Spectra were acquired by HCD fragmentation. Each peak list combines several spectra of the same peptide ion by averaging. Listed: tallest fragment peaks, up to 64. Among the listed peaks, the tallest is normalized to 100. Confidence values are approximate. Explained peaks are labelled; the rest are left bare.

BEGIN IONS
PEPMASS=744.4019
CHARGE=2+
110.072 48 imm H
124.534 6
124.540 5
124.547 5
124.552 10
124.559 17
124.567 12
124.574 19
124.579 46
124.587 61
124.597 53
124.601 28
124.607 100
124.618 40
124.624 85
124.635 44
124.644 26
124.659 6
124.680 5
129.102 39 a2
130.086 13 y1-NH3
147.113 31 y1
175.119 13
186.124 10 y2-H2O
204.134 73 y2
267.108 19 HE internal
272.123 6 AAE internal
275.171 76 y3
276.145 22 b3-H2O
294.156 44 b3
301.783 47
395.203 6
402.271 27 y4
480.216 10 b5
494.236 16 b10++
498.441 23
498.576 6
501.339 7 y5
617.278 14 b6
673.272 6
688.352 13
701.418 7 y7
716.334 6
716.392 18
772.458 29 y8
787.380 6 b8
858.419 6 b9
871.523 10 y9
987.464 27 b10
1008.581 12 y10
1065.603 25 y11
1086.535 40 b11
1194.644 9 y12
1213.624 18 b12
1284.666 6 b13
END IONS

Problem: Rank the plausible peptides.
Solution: GVHEGHVAAEVI[Methyl]AGK
Assignment confidence: secure, 99%